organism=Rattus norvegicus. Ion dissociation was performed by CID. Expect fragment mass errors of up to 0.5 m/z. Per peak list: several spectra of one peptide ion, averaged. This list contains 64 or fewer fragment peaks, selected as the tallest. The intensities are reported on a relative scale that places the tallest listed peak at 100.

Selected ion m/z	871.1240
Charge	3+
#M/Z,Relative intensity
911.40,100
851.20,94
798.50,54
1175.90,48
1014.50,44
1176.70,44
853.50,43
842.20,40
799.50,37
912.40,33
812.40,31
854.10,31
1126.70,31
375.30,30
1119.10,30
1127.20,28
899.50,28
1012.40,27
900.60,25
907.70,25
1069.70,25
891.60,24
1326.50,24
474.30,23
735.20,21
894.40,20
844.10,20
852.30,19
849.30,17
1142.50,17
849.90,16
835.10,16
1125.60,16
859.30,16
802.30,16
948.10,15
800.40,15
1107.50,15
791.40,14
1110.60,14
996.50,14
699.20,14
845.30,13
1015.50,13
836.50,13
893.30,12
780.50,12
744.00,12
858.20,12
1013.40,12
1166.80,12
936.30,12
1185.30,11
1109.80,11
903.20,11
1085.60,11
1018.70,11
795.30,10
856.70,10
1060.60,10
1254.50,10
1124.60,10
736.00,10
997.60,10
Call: NQVEDLLVTLEQSGADTPQVVLSR
How sure: 0.99
Modifications: none
Molecular formula: C111H187N31O41
Calculated mass: 2610.3501 Da
Share of listed intensity explained: 52%
Bonds covered: 12 of 23
Source protein: Nicastrin (Ncstn, Q8CGU6)
Position in protein: 391-414
Residues the ladder does not order: N1-Q2, V3-L7, T9-L10, E11-S13, P18-V20, S23-R24
Interpreted peaks: 375.30 -> y3; 474.30 -> y4; 744.00 -> y14²⁺; 780.50 -> y7-H2O; 798.50 -> y7; 812.40 -> b7; 851.20 -> y16²⁺; 894.40 -> b8-NH3; 899.50 -> y8; 907.70 -> b17²⁺; 911.40 -> b8; 912.40 -> b8 isotope; 996.50 -> y9-H2O; 997.60 -> y9-H2O isotope; 1014.50 -> y9; 1015.50 -> y9 isotope; 1060.60 -> b20-H2O²⁺; 1069.70 -> b20²⁺; 1085.60 -> y10; 1119.10 -> b21²⁺; 1124.60 -> y11-H2O; 1125.60 -> b10; 1126.70 -> y21-H2O²⁺; 1142.50 -> y11; 1166.80 -> b22-H2O²⁺; 1175.90 -> b22²⁺; 1185.30 -> y22²⁺